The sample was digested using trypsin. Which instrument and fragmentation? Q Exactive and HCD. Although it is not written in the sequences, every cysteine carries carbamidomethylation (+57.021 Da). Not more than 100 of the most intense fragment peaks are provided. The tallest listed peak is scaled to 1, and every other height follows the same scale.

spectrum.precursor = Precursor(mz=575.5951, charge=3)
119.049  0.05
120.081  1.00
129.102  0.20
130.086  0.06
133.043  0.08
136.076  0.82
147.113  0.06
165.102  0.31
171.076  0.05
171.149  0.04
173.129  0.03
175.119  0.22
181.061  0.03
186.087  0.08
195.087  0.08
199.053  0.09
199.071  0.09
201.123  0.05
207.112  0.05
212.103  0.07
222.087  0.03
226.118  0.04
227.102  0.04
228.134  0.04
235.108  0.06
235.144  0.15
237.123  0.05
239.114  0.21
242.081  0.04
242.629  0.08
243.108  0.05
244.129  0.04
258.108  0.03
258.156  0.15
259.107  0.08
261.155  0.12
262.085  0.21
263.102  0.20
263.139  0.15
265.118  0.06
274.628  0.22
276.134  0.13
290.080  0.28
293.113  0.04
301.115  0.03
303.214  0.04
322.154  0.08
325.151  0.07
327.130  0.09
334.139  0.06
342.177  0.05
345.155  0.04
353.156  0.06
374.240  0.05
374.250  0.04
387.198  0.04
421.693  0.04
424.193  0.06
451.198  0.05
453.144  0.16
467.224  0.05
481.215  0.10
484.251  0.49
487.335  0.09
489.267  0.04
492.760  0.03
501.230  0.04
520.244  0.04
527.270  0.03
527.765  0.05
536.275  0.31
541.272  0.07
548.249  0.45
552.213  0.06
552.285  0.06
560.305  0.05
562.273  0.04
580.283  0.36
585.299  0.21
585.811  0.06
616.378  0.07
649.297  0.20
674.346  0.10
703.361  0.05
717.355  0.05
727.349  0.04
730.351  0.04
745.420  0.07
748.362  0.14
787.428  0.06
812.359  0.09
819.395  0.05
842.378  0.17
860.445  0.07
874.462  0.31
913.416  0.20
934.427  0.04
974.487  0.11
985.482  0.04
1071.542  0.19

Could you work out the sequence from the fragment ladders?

The 3+ precursor ion, m/z 575.5951, has neutral mass 1723.763 Da.

The y-ion series, read from the C-terminus, with a start of 19.018 (water plus a proton):
y1 175.119: +156.101 = R
y2 322.154: +147.035 = M(+15.99)
y3 451.198: +129.044 = E
y4 548.249: +97.051 = P
y5 649.297: +101.048 = T
y6 812.359: +163.062 = Y
Subtract the last y ion from the whole peptide (MH+): 912.41 = an unresolved gap

b series, read from the N-terminus, beginning at a proton (1.007):
b2 239.114: +238.107 = tentatively H + T, order unknown
b3 353.156: +114.042 = N
b4 424.193: +71.037 = A
b5 481.215: +57.022 = G
b6 580.283: +99.068 = V
b7 727.349: +147.066 = F
b8 842.378: +115.029 = D
b9 913.416: +71.038 = A

That gives <238.107>NAGVFDAYTPEM(ox)R; these steps do not settle the rest.

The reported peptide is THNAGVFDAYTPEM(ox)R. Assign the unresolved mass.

The gap of 238.107 is TH, calculated 238.107.
Whole peptide: calculated 1723.762 Da, measured 1723.763.

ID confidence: very strong, 99%
Fragment ions:
y1 +R 175.119
y2 +M(ox) 322.154
y3 +E 451.198
y4 +P 548.249
y4^2 274.628
y5 +T 649.297
y5^2 325.151
y6 +Y 812.359
b2 +TH 239.114
b3 +N 353.156
b4 +A 424.193
b5 +G 481.215
b6 +V 580.283
b7 +F 727.349
b8 +D 842.378
b8^2 421.693
b9 +A 913.416
y2-CH4SO 258.156
y3-CH4SO 387.198
y4-CH4SO 484.251
y4-CH4SO^2 242.629
y5-CH4SO 585.299
y6-CH4SO 748.362
y7-CH4SO 819.395
y8-CH4SO 934.427
b6-H2O 562.273
a6 552.285
int(AGV) 228.134
int(NAG) 243.108
int(FDA) 334.139
int(NAGV) 342.177
imm(F) 120.081
imm(Y) 136.076
Further peaks fit a co-eluting peptide: CEYVVPNDEELAKR (3+), giving b2 290.080, y2 303.214, y3 374.250, b3 453.144, y4 487.335, b4 552.213, y5 616.378, y6 745.420, y7 860.445, y8 974.487, y9 1071.542